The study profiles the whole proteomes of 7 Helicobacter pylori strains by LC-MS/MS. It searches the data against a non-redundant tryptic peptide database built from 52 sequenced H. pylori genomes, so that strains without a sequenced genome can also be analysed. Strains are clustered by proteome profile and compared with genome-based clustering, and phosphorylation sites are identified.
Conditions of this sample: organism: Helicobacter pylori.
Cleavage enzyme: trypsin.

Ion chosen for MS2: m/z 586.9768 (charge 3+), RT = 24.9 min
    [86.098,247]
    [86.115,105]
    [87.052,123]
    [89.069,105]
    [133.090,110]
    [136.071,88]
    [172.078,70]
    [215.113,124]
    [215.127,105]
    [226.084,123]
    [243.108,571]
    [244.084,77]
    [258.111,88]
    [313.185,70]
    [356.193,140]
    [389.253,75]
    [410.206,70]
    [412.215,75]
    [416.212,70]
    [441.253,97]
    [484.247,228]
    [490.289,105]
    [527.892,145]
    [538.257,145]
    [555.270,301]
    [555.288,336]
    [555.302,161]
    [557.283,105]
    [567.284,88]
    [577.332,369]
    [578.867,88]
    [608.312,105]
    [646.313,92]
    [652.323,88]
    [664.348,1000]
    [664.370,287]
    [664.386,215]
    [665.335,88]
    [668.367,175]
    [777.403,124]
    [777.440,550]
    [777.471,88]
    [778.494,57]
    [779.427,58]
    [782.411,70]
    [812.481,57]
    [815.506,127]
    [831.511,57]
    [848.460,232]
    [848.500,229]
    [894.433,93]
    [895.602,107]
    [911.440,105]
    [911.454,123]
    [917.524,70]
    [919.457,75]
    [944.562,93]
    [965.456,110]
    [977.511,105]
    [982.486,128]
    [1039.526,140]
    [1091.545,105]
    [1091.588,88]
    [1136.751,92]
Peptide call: [+57.0215]-NAIQAINEAISSTLTR [likely]
Fragment matches: Imm-L/I (86.098); a2 (215.113); b2-17 (226.084); b2 (243.108); int. AIQ (313.185); b3 (356.193); y3 (389.253); b4 (484.247); y4 (490.289); b5-17 (538.257); b5 (555.288); y5 (577.332); y6 (664.370); b6 (668.367); y7 (777.440); b7 (782.411); y8 (848.500); b8-17 (894.433); b8 (911.454); b9-17 (965.456); y9 (977.511); b9 (982.486); y10 (1091.588)